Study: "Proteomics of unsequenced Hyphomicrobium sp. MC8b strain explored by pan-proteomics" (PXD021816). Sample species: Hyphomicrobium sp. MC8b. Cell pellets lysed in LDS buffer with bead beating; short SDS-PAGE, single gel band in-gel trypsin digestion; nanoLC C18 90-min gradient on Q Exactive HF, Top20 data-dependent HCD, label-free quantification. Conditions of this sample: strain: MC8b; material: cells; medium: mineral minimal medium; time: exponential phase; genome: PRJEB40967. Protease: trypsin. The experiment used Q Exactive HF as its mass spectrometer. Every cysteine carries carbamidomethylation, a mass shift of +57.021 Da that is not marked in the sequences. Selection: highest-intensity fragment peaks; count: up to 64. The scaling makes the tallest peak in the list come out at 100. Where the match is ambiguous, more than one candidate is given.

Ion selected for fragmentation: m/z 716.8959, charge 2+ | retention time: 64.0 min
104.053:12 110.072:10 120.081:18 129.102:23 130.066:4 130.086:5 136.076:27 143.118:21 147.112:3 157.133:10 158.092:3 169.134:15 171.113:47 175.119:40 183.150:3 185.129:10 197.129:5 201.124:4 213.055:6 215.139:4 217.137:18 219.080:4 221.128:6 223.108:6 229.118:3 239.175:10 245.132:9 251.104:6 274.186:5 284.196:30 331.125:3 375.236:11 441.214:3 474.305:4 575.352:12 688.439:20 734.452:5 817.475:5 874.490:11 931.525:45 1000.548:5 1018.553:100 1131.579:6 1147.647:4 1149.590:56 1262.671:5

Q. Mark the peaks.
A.
m/z 104.053: Imm-M
m/z 143.118: a_2
m/z 157.133: internal-AI-CO
m/z 158.092: y_1-NH3
m/z 171.113: b_2
m/z 175.119: y_1
m/z 185.129: internal-AI
m/z 197.129: internal-LT-H2O
m/z 201.124: internal-TV
m/z 215.139: internal-LT
m/z 217.137: internal-IM-CO
m/z 219.080: internal-MS
m/z 245.132: internal-IM
m/z 274.186: y_2
m/z 284.196: b_3
m/z 331.125: internal-SGGE
m/z 375.236: y_3
m/z 474.305: y_4
m/z 575.352: y_5
m/z 688.439: y_6
m/z 817.475: y_7
m/z 874.490: y_8
m/z 931.525: y_9
m/z 1000.548: y_10-H2O
m/z 1018.553: y_10
m/z 1131.579: y_11-H2O
m/z 1149.590: y_11
m/z 1262.671: y_12

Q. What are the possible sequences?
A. VAIMSGGELTVTVR (99%)

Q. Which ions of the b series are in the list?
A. b2 and b3.